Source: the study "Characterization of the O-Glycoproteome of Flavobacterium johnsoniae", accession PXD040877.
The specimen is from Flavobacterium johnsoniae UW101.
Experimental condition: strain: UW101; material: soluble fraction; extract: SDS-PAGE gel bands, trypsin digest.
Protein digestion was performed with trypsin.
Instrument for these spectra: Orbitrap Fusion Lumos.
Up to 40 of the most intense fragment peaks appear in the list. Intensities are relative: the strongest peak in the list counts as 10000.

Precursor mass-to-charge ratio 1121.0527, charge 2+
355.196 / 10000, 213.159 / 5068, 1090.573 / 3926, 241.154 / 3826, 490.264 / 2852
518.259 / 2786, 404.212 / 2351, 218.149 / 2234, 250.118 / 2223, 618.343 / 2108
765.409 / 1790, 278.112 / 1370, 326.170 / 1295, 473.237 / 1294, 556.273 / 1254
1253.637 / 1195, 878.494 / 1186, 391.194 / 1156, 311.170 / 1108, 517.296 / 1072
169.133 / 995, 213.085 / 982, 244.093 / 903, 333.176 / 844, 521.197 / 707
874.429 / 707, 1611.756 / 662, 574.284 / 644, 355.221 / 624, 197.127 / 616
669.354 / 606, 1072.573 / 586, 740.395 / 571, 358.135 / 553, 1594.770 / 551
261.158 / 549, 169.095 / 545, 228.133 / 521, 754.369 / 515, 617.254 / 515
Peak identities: 213.09 (internal PD) | 213.16 (a2) | 218.15 (y2) | 228.13 (internal IN) | 241.15 (b2) | 244.09 (internal NE) | 250.12 (internal NY-CO) | 261.16 (internal IF) | 278.11 (internal NY) | 326.17 (internal PDI) | 333.18 (y3) | 355.20 (b3) | 358.14 (internal NEN) | 391.19 (internal INY) | 404.21 (y4) | 473.24 (internal PDIF) | 490.26 (a4) | 517.30 (y5) | 518.26 (b4) | 521.20 (internal NENY) | 574.28 (internal PDIFT) | 618.34 (y6) | 765.41 (y7) | 874.43 (b7) | 878.49 (y8) | 1072.57 (y10-H2O) | 1090.57 (y10) | 1253.64 (y11)
Shortlist:
1. (+26.02)-TINYINENYPDIFTIADAK (0.90)
Calculated mass: 2240.1001 Da | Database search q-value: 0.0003 | Protein match: Orotidine 5'-phosphate decarboxylase (pyrF, A5FHG4) | Position in protein: 78-96 | Protein's organism: Flavobacterium johnsoniae | Measured neutral mass: 2240.091 Da | Residues whose order the peaks leave open: T1-I2, I5-E7, P10-D11, A18-K19